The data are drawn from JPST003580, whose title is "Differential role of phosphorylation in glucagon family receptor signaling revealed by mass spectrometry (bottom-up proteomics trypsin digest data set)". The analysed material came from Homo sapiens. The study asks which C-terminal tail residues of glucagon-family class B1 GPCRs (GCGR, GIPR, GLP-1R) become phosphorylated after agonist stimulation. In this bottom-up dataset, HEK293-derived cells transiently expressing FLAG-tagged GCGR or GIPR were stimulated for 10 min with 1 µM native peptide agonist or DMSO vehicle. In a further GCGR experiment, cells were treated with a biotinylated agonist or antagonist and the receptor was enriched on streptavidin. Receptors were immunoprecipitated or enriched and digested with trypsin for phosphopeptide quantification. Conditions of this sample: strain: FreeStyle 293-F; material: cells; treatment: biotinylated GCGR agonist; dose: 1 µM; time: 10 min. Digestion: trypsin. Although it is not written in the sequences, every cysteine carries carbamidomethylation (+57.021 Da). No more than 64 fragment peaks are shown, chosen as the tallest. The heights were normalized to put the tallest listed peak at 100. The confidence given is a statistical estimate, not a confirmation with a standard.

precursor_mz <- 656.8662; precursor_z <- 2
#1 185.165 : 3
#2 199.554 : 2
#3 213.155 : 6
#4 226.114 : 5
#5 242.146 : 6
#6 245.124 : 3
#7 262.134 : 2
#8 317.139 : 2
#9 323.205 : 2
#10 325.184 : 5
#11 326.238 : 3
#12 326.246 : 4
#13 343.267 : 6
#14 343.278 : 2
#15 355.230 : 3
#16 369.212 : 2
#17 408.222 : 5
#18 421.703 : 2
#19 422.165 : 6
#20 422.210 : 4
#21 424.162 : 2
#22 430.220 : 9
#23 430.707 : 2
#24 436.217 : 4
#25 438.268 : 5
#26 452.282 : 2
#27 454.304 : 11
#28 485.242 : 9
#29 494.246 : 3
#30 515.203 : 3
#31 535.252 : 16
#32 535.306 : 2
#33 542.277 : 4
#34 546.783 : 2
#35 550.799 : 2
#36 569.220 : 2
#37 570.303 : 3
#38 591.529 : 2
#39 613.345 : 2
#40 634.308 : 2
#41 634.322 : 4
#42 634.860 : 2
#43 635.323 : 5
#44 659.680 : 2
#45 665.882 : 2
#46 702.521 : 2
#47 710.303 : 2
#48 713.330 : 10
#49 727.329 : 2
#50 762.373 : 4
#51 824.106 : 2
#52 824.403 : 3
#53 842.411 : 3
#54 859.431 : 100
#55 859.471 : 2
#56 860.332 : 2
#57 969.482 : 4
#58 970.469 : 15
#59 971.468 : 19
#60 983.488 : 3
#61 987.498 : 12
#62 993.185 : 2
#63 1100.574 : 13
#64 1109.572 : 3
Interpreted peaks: {"422.17": "y3", "535.25": "y4", "634.32": "y5", "762.37": "y6", "859.43": "y7", "430.22": "y7^2", "987.50": "y8", "494.25": "y8^2", "1100.57": "y9", "550.80": "y9^2", "326.25": "b3", "454.30": "b4", "842.41": "y7-17", "421.70": "y7-17^2", "969.48": "y8-18", "970.47": "y8-17", "485.24": "y8-18^2", "542.28": "y9-17^2", "185.17": "a2", "325.18": "internal PQV", "438.27": "internal PQVL", "713.33": "internal PQVLCD", "971.47": "y8-17 isotope"}
Leading candidate: VLLQPQVLCDK
Posterior probability: 99%
Mods: only the fixed ones; Calculated monoisotopic mass: 1311.7221 Da; Intensity explained: 69%; Order not fixed by the main ion series: V1-L2, C9-K11